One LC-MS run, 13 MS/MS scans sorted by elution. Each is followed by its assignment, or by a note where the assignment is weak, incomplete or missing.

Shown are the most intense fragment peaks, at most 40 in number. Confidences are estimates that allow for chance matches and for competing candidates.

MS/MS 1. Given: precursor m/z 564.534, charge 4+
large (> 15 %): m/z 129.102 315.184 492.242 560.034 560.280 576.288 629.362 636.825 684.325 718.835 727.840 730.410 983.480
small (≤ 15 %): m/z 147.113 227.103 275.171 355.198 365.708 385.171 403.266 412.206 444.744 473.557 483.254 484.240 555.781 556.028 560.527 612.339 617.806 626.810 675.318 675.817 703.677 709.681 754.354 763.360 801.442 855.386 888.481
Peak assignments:
m/z 147.113: y1
m/z 275.171: y2
m/z 403.266: y3
m/z 629.362: y5
m/z 315.184: y5++
m/z 730.410: y6
m/z 365.708: y6++
m/z 801.442: y7
m/z 888.481: y8
m/z 444.744: y8++
m/z 636.825: y12++
m/z 709.681: y20+++
m/z 355.198: b3
m/z 484.240: b4
m/z 612.339: b5
m/z 983.480: b9
m/z 492.242: b9++
m/z 576.288: b11++
m/z 626.810: b12++
m/z 684.325: b13++
m/z 727.840: b14++
m/z 763.360: b15++
m/z 703.677: b20+++
m/z 129.102: y1-H2O
m/z 617.806: b12-H2O++
m/z 675.318: b13-H2O++
m/z 675.817: b13-NH3++
m/z 718.835: b14-H2O++
m/z 754.354: b15-H2O++
m/z 560.034: p-H2O++++
m/z 560.280: p-NH3++++
m/z 227.103: internal-PE
m/z 385.171: internal-PATD
m/z 483.254: internal-PEKQ
m/z 560.527: p-NH3++++ 13C
Match: KPEEKGQDAPATDSATPEKQK (0.99)
Mods: none
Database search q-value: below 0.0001
Taxon: Akkermansia muciniphila

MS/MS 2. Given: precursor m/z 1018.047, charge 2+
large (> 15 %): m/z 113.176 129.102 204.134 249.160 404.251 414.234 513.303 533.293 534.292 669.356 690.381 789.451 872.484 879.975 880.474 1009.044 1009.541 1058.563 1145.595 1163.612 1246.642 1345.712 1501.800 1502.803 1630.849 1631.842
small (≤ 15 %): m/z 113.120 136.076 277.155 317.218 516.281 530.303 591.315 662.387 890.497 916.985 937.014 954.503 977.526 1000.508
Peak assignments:
m/z 204.134: y2
m/z 317.218: y3
m/z 404.251: y4
m/z 533.293: y5
m/z 872.484: y8
m/z 1058.563: y9
m/z 1145.595: y10
m/z 1246.642: y11
m/z 1345.712: y12
m/z 1501.800: y14
m/z 1630.849: y15
m/z 879.975: y16++
m/z 277.155: b2
m/z 534.292: b4
m/z 591.315: b5
m/z 690.381: b6
m/z 789.451: b7
m/z 890.497: b8
m/z 977.526: b9
m/z 1163.612: b10
m/z 1502.803: b13
m/z 1631.842: b14
m/z 129.102: y1-H2O
m/z 516.281: b4-H2O
m/z 249.160: a2
m/z 662.387: a6
m/z 1009.044: p-H2O++
m/z 1009.541: p-NH3++
m/z 414.234: internal-KEGV
m/z 669.356: internal-PNKESL
m/z 136.076: immonium Y
m/z 880.474: y16++ 13C
Match: YLKEGVVTSWPNKESLGK (0.99)
Mods: none
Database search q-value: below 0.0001
Taxon: Akkermansia muciniphila

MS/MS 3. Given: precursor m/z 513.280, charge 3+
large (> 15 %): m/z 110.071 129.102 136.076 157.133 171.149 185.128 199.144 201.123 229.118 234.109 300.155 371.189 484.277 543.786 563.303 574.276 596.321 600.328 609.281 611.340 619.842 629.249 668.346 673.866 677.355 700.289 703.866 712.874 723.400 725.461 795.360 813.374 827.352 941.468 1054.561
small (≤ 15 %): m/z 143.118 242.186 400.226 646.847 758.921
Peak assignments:
m/z 234.109: y2
m/z 629.249: y5
m/z 700.289: y6
m/z 813.374: y7
m/z 941.468: y8
m/z 1054.561: y9
m/z 563.303: y10++
m/z 619.842: y11++
m/z 677.355: y12++
m/z 712.874: y13++
m/z 185.128: b2
m/z 300.155: b3
m/z 484.277: b5
m/z 725.461: b7
m/z 795.360: y7-H2O
m/z 668.346: y12-H2O++
m/z 703.866: y13-H2O++
m/z 157.133: a2
m/z 201.123: internal-DL-CO
m/z 229.118: internal-DL
m/z 242.186: internal-LK
m/z 110.071: immonium H
Match: IADLALKLAEEHTN (0.99)
Mods: none
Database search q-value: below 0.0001
Taxon: Akkermansia muciniphila

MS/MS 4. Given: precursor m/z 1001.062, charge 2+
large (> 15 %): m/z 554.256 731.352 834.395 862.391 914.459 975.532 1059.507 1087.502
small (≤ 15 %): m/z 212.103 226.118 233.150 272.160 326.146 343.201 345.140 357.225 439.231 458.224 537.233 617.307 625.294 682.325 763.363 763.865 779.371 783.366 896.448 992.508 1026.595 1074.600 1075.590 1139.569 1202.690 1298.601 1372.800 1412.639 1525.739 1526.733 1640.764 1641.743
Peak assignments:
m/z 975.532: y9
m/z 1074.600: y10
m/z 1202.690: y11
m/z 1372.800: y13
m/z 1026.595: b11
Match: AAQSGTIAVKVPASSLLMTR (0.60)
Looks chimeric with: SIRMENMPQPNNLDAGTI, charge 2, m/z 1000.99; its peaks: y2 233.150, b3 357.225, b5 617.307, b6 731.352, b7 862.391, y9 914.459, b9 1087.502, y11 1139.569, b11 1298.601, b12 1412.639, b14 1640.764

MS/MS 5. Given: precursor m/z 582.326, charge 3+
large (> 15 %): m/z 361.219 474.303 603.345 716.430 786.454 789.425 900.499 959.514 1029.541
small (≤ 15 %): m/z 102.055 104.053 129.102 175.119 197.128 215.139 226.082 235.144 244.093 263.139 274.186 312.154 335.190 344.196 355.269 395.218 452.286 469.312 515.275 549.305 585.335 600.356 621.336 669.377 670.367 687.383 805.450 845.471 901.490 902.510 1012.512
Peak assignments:
m/z 175.119: y1
m/z 274.186: y2
m/z 361.219: y3
m/z 474.303: y4
m/z 603.345: y5
m/z 716.430: y6
m/z 845.471: y7
m/z 959.514: y8
m/z 355.269: b3
m/z 469.312: b4
m/z 600.356: b5
m/z 687.383: b6
m/z 344.196: b6++
m/z 786.454: b7
m/z 900.499: b8
m/z 1029.541: b9
m/z 515.275: b9++
m/z 585.335: y5-H2O
m/z 452.286: b4-NH3
m/z 669.377: b6-H2O
m/z 335.190: b6-H2O++
m/z 1012.512: b9-NH3
m/z 226.082: internal-NE-H2O
m/z 244.093: internal-NE
m/z 102.055: immonium E
m/z 104.053: immonium M
Match: KLLNMSVNEIELSVR (0.99)
Mods: none
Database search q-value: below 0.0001
Taxon: Akkermansia muciniphila

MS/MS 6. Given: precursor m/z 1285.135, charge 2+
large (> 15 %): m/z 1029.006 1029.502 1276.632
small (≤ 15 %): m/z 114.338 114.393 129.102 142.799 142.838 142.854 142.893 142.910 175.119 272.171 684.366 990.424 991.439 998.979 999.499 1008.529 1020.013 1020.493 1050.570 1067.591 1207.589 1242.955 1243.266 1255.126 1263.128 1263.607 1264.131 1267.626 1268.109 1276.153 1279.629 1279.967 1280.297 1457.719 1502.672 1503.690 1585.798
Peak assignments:
m/z 175.119: y1
m/z 684.366: y6
m/z 1067.591: y9
m/z 1029.006: y17++
m/z 1502.672: b13
m/z 1050.570: y9-NH3
m/z 1020.493: y17-NH3++
m/z 1276.632: p-NH3++
m/z 1029.502: y17++ 13C
Match: GLINDPFMNHTFDINRGLHMAR (0.60)

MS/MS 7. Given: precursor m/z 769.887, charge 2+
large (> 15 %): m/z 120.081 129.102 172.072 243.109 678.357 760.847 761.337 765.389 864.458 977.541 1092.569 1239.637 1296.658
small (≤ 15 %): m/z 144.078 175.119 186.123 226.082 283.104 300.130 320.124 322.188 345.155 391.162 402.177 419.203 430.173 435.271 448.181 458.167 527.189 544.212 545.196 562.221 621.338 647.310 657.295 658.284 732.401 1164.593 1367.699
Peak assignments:
m/z 175.119: y1
m/z 322.188: y2
m/z 435.271: y3
m/z 621.338: y5
m/z 678.357: y6
m/z 765.389: y7
m/z 864.458: y8
m/z 977.541: y9
m/z 1092.569: y10
m/z 1239.637: y11
m/z 1296.658: y12
m/z 1367.699: y13
m/z 172.072: b2
m/z 243.109: b3
m/z 300.130: b4
m/z 562.221: b6
m/z 226.082: b3-NH3
m/z 283.104: b4-NH3
m/z 430.173: b5-NH3
m/z 544.212: b6-H2O
m/z 545.196: b6-NH3
m/z 657.295: b7-H2O
m/z 658.284: b7-NH3
m/z 144.078: a2
m/z 320.124: internal-GFD
m/z 391.162: internal-AGFD
m/z 120.081: immonium F
Match: NGAGFDIVSGGELFR (0.99)
Mods: none
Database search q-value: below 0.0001
Taxon: Akkermansia muciniphila

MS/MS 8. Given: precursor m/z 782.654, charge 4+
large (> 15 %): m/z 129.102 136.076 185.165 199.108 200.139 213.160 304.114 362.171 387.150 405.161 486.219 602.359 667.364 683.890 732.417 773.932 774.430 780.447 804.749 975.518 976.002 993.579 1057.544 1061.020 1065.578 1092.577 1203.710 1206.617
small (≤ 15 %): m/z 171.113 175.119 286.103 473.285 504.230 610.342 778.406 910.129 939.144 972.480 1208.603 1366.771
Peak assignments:
m/z 175.119: y1
m/z 473.285: y4
m/z 610.342: y5
m/z 667.364: y6
m/z 780.447: y7
m/z 1065.578: y10
m/z 975.518: y19++
m/z 1092.577: y21++
m/z 1206.617: y23++
m/z 804.749: y23+++
m/z 972.480: y28+++
m/z 213.160: b2
m/z 185.165: a2
m/z 778.406: p-NH3++++
m/z 171.113: internal-LG
m/z 286.103: internal-TSD-H2O
m/z 304.114: internal-TSD
m/z 405.161: internal-TSDT
m/z 136.076: immonium Y
Match: VLTSDTVPMAYGPKVDCVSVGDLLGHAVQR (0.90)
Mods: none
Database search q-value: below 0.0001
Taxon: Akkermansia muciniphila
Looks chimeric with: TPYPLSYLKDVIR, charge 2, m/z 782.94; its peaks: b2 199.108, b3 362.171, y8 993.579, y10 1203.710, y11 1366.771

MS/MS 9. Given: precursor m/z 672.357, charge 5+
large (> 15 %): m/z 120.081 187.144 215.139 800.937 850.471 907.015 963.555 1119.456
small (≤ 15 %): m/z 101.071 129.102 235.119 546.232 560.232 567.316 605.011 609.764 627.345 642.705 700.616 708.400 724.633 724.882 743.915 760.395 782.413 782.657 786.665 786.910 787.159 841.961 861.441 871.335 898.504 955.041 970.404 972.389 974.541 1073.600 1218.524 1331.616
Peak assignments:
m/z 760.395: y7
m/z 861.441: y8
m/z 1073.600: y10
m/z 708.400: y13++
m/z 743.915: y14++
m/z 800.937: y15++
m/z 850.471: y16++
m/z 567.316: y16+++
m/z 907.015: y17++
m/z 605.011: y17+++
m/z 963.555: y18++
m/z 642.705: y18+++
m/z 215.139: b2
m/z 129.102: y1-H2O
m/z 841.961: y16-NH3++
m/z 898.504: y17-NH3++
m/z 955.041: y18-NH3++
m/z 187.144: a2
m/z 235.119: internal-PH
m/z 120.081: immonium F
Match: TIFTPHVDCGDFVIIVNADKVVLTGNKENAK (0.90)
Mods: none
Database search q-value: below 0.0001
Taxon: Akkermansia muciniphila

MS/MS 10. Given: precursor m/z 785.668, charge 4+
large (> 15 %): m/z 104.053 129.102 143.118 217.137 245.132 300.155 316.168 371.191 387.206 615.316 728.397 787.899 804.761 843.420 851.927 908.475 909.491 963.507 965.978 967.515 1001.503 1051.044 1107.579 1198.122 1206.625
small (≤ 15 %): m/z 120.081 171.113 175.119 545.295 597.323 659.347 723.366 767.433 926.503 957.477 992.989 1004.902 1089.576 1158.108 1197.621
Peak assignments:
m/z 175.119: y1
m/z 1089.576: y9
m/z 545.295: y9++
m/z 659.347: y11++
m/z 787.899: y13++
m/z 851.927: y14++
m/z 908.475: y15++
m/z 965.978: y16++
m/z 1001.503: y17++
m/z 1051.044: y18++
m/z 1107.579: y19++
m/z 1158.108: y20++
m/z 1206.625: y21++
m/z 804.761: y21+++
m/z 245.132: b2
m/z 316.168: b3
m/z 387.206: b4
m/z 615.316: b6
m/z 728.397: b7
m/z 926.503: b9
m/z 843.420: y14-NH3++
m/z 957.477: y16-NH3++
m/z 992.989: y17-NH3++
m/z 1197.621: y21-H2O++
m/z 1198.122: y21-NH3++
m/z 217.137: a2
m/z 143.118: internal-VA-CO
m/z 171.113: internal-VA
m/z 300.155: internal-AID
m/z 371.191: internal-LQE
m/z 597.323: internal-PTLVAD
m/z 104.053: immonium M
Match: MLAAIDLPTLVADLQEQLDNTNSKQNKR (0.99)
Mods: none
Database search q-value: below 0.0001
Taxon: Akkermansia muciniphila

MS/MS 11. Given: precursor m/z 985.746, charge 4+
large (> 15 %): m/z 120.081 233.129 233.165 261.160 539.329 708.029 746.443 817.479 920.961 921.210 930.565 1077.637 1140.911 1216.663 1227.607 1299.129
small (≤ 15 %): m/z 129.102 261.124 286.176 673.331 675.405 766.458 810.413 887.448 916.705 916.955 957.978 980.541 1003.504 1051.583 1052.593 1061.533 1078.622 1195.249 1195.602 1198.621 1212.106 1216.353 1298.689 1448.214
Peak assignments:
m/z 675.405: y6
m/z 746.443: y7
m/z 817.479: y8
m/z 930.565: y9
m/z 1077.637: y10
m/z 261.160: b2
m/z 129.102: y1-H2O
m/z 887.448: b17-NH3++
m/z 233.165: a2
m/z 673.331: internal-PYANNL
m/z 120.081: immonium F
Match: LFPYANNLLANLCAGSKEHEQEAEGYFLAALESAKK (0.60)

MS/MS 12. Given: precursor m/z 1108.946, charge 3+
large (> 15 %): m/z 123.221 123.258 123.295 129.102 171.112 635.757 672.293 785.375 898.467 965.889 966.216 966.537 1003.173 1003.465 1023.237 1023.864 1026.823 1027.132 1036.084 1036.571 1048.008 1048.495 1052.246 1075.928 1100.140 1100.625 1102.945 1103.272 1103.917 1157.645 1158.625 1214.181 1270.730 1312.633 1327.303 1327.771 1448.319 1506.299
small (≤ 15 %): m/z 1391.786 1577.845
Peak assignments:
m/z 1036.084: y17++
m/z 1100.140: y18++
m/z 1157.645: y19++
m/z 1214.181: y20++
m/z 1270.730: y21++
m/z 1448.319: y25++
m/z 1023.237: y27+++
m/z 1577.845: y28++
m/z 1052.246: y28+++
m/z 1075.928: y29+++
m/z 171.112: b2
m/z 672.293: b8
m/z 785.375: b9
m/z 898.467: b10
m/z 1102.945: p-H2O+++
m/z 1103.272: p-NH3+++
Match: VASGDGGQIIIDKAEEVLRTEFPELKIQLR (0.90)
Mods: none
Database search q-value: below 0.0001
Taxon: Akkermansia muciniphila

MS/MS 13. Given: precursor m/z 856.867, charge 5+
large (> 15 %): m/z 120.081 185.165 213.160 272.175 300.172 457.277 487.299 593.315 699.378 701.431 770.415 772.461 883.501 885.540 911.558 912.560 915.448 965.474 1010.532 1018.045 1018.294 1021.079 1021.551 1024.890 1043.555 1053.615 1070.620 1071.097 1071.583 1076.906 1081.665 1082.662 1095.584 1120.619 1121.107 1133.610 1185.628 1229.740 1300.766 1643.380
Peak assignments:
m/z 457.277: y4
m/z 699.378: y6
m/z 770.415: y7
m/z 883.501: y8
m/z 1053.615: y10
m/z 1021.079: y20++
m/z 1070.620: y21++
m/z 213.160: b2
m/z 1010.532: b28+++
m/z 1043.555: b29+++
m/z 1095.584: b31+++
m/z 185.165: a2
m/z 120.081: immonium F
Match: LVDNGDFLEVHKDFAKNVVVGFGRICGVVVGIIANQPNVK (0.90)
Mods: none
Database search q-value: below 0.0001
Taxon: Akkermansia muciniphila

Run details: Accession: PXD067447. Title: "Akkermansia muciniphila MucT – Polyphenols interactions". Organism of origin: Akkermansia muciniphila ATCC BAA-835. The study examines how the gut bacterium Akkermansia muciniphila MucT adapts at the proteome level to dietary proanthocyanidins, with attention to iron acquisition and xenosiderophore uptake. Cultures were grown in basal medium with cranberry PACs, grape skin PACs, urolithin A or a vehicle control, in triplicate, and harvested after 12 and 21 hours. Recorded for this sample: strain: MucT (ATCC BAA-835); material: cells; medium: basal medium; treatment: vehicle control; time: 21 h. Cleavage enzyme: trypsin. Fragmentation was carried out by HCD, with Orbitrap Exploris 480 as the instrument.